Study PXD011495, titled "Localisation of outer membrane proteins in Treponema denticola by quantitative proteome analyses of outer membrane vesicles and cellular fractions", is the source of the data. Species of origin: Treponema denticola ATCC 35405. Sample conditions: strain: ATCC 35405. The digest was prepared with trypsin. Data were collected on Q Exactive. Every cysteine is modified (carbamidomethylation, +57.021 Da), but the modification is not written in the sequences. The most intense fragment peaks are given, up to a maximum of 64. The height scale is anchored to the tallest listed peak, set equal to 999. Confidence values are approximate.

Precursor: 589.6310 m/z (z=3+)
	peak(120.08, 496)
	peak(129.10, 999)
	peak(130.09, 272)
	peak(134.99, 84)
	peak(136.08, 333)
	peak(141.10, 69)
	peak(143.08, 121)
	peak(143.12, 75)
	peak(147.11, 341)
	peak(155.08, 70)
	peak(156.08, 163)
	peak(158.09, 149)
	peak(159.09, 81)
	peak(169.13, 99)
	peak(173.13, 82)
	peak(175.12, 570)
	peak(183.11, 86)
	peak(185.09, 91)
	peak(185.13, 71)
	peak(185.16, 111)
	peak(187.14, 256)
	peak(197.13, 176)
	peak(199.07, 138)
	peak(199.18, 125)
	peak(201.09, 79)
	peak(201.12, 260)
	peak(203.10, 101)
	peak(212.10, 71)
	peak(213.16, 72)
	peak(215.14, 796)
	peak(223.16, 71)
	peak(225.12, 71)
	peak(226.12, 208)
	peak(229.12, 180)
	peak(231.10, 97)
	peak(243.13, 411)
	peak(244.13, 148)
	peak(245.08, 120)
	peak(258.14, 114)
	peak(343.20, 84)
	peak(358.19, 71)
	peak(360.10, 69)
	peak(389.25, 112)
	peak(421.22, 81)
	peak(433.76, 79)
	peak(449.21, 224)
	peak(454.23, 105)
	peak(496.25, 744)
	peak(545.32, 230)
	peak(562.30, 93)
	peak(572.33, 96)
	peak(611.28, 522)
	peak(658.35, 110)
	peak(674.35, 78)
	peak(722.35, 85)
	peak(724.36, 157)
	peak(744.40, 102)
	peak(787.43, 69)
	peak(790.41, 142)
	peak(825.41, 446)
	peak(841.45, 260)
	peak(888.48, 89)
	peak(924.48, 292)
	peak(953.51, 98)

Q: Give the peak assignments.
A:
  175.12 y1 +R
  496.25 y4 +SSF
  611.28 y5 +D
  724.36 y6 +L
  825.41 y7 +T
  924.48 y8 +V
  243.13 b2 +LE
  158.09 y1-NH3
  454.23 y8-NH3²⁺
  225.12 b2-H2O
  215.14 a2
  343.20 int. DKV
  360.10 int. DED
  120.08 imm. F

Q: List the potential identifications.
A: LEIDEDKVTLDSSFR, 99%

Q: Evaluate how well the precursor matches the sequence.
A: Calculated m/z 589.6317 implies an error of -1.3 ppm.

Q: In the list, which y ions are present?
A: y1, y4, y5, y6, y7 and y8.

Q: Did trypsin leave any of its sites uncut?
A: 1 in total, after K7.